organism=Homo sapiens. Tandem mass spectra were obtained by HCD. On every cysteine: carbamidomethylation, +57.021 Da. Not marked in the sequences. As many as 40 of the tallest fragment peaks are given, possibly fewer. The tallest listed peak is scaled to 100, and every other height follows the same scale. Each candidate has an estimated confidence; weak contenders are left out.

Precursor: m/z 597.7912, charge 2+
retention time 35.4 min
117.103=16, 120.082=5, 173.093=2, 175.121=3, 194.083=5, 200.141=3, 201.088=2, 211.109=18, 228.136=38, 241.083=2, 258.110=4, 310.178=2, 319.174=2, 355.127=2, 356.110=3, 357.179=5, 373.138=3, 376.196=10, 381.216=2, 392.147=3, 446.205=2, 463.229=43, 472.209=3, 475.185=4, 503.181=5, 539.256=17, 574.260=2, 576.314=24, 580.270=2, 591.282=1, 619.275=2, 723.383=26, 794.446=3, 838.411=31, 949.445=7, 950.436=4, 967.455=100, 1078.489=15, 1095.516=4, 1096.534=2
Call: VQEDFISGGSR, probability 0.99
Mods: none | Mass error: +0.2 ppm | Backbone bonds with an ion: 9 of 10 | Protein: Integrin beta-8 (ITGB8, P26012) | Location: 69-79 | Species: Homo sapiens | Observed mass: 1193.568 Da | Residues the ladder does not order: G9-S10
Fragment matches: 120.082 -> immonium F | 175.121 -> y1 | 200.141 -> a2 | 211.109 -> b2-NH3 | 228.136 -> b2 | 258.110 -> int QE | 319.174 -> y3 | 355.127 -> int QED-H2O | 357.179 -> b3 | 373.138 -> int QED | 376.196 -> y4 | 392.147 -> int EDF | 446.205 -> y5-NH3 | 463.229 -> y5 | 472.209 -> b4 | 539.256 -> y10-H2O^2 | 576.314 -> y6 | 591.282 -> a5 | 619.275 -> b5 | 723.383 -> y7 | 838.411 -> y8 | 949.445 -> y9-H2O | 950.436 -> y9-NH3 | 967.455 -> y9 | 1078.489 -> y10-NH3 | 1095.516 -> y10